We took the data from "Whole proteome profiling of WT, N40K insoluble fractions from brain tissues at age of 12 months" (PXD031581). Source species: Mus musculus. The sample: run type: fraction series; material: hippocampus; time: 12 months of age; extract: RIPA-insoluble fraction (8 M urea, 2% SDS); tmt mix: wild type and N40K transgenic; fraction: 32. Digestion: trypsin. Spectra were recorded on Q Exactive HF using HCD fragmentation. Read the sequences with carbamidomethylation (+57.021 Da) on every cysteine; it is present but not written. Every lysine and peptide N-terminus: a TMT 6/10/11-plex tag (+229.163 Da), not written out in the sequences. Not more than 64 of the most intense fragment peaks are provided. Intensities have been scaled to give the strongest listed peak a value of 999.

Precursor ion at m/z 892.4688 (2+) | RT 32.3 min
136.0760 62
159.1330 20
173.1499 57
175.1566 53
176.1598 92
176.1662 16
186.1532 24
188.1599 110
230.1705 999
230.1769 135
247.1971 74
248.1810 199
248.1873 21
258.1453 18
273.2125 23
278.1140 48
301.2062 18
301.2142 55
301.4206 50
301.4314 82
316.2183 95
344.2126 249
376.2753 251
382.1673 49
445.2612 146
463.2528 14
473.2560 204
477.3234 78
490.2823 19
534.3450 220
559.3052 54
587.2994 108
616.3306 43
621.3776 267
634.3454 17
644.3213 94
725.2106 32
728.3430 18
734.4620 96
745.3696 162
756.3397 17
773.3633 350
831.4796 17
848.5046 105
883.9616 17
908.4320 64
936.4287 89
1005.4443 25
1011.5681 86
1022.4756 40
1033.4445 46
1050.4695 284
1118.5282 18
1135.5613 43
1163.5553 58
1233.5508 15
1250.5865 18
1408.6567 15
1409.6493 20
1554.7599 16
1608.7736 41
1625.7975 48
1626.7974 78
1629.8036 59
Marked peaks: 376.2753 is y_1, 477.3234 is y_2, 534.3450 is y_3, 621.3776 is y_4, 734.4620 is y_5, 848.5046 is y_6, 1011.5681 is y_7, 344.2126 is b_1, 473.2560 is b_2, 587.2994 is b_3, 644.3213 is b_4, 773.3633 is b_5, 936.4287 is b_6, 1050.4695 is b_7, 1163.5553 is b_8, 1250.5865 is b_9, 1408.6567 is b_11, 831.4796 is y_6-NH3, 756.3397 is b_5-NH3, 1033.4445 is b_7-NH3, 1233.5508 is b_9-NH3, 316.2183 is a_1, 445.2612 is a_2, 559.3052 is a_3, 745.3696 is a_5, 908.4320 is a_6, 1022.4756 is a_7, 1135.5613 is a_8, 258.1453 is int. LSG, 278.1140 is int. YN, 136.0760 is imm Y, 230.1705 is tag ion, 1409.6493 is b_11 13C
Best candidate: NENGEYNLSGTK 0.99
Calculated mass: 1782.9154 Da
Matched intensity: 74%
Protein match: Tyrosine-protein kinase JAK2 (Jak2, Q62120)
Protein's organism: Mus musculus
Neutral mass: 1782.923 Da
Order taken from the database: none